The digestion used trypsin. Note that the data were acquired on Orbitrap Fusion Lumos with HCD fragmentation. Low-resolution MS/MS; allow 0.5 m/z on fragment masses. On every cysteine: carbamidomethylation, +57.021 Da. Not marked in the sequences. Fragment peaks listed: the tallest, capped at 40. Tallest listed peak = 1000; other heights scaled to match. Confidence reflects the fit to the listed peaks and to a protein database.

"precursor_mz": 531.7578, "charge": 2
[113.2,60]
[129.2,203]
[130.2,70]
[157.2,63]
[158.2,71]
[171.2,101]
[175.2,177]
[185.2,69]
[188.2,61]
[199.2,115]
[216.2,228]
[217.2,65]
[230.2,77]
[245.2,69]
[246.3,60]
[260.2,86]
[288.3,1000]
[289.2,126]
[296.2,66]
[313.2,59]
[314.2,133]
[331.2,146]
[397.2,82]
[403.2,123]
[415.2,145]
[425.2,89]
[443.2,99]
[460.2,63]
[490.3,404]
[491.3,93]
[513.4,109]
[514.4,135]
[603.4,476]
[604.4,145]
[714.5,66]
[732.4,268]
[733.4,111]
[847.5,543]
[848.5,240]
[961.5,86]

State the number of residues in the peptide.
Its length is 9 residues.

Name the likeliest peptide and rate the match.
1. TNDELSDLR (very strong, 99%)

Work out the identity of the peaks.
157.2 = y1-18; 158.2 = y1-17; 175.2 = y1; 188.2 = a2; 199.2 = b2-17; 216.2 = b2; 288.3 = y2; 313.2 = b3-18; 314.2 = b3-17; 331.2 = b3; 403.2 = y3; 415.2 = y7-18(2+); 443.2 = b4-17; 460.2 = b4; 490.3 = y4; 491.3 = y4 M+1; 603.4 = y5; 604.4 = y5 M+1; 714.5 = y6-18; 732.4 = y6; 733.4 = y6 M+1; 847.5 = y7; 848.5 = y7 M+1; 961.5 = y8

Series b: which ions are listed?
b2, b3 and b4.

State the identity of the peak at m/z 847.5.
m/z 847.5 is assigned as y7, that is, the last 7 residues (DELSDLR), charge 1+.

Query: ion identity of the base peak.
That peak, m/z 288.3, is y2: the last 2 residues (LR), charge 1+.

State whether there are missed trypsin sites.
The peptide contains none.